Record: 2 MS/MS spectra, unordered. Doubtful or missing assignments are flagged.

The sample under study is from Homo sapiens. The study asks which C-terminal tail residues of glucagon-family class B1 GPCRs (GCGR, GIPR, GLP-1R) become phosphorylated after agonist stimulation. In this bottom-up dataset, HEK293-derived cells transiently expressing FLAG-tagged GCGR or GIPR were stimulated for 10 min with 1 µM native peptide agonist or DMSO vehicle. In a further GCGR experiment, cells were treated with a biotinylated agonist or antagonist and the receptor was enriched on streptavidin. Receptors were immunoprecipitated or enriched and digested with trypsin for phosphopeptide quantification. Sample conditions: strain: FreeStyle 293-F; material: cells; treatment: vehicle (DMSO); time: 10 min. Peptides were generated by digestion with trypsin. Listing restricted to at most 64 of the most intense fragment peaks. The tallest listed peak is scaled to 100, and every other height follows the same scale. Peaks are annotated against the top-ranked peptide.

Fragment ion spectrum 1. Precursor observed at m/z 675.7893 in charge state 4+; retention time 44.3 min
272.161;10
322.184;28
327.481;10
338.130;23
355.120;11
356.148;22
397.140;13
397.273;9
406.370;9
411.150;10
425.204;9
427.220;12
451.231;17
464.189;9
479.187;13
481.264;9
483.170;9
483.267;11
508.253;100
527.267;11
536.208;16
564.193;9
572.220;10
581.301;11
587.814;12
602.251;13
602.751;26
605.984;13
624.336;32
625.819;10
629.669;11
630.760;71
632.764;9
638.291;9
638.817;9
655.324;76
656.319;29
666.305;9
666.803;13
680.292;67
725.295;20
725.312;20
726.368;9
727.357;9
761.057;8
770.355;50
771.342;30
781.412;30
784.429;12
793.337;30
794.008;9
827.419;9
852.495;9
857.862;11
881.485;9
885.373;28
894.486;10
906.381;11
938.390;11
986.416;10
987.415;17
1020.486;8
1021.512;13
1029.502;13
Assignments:
- y2, 322.184
- y3, 451.231
- y4, 508.253
- y5, 655.324
- y6, 770.355
- y7, 885.373
- y8, 986.416
- b2, 355.120
- b3, 483.170
- b5, 725.295
- b9^2, 602.251
- b10^2, 630.760
- b11^2, 680.292
- b13^2, 793.337
- b14^2, 857.862
- y5-NH3, 638.291
- internal-PEE, 356.148
- internal-EPDH, 479.187
- internal-PDHEG, 536.208
- internal-PEETD, 572.220
Call: (+57.02)-HC(+57.02)QLEPDHEGVPEETDDFGEFR 0.65 / H(+57.02)C(+57.02)QLEPDHEGVPEETDDFGEFR 0.25
Positional isomers that this scan does not fully resolve.

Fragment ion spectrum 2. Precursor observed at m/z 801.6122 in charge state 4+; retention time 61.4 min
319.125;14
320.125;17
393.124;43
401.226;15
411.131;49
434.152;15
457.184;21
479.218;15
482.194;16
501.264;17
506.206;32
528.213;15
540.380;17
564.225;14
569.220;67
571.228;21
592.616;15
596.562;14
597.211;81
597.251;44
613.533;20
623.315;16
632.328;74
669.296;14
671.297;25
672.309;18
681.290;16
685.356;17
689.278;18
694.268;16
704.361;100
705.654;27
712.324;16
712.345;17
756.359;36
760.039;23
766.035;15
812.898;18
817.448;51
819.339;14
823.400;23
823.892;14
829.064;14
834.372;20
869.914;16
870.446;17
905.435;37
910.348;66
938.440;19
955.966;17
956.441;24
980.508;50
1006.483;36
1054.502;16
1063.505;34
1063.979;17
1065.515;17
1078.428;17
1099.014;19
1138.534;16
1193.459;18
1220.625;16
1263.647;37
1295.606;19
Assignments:
- y5, 704.361
- y6, 817.448
- y7, 980.508
- y9, 1263.647
- y9^2, 632.328
- y10^2, 712.345
- y13^2, 869.914
- y14^2, 905.435
- y15^2, 955.966
- y16^2, 1006.483
- y17^2, 1063.505
- y18^2, 1099.014
- b3, 411.131
- b4, 597.211
- b5, 694.268
- b7, 910.348
- b9, 1078.428
- y17-H2O^2, 1054.502
- y19-H2O^2, 1138.534
- y22-NH3^2, 1295.606
- b3-H2O, 393.124
- a4, 569.220
- internal-SC(+57.02)W, 434.152
Call: YSC(+57.02)WPDTPANTTAN(+0.98)ISC(+57.02)PWYLPWHHK 0.50 / none of these 0.50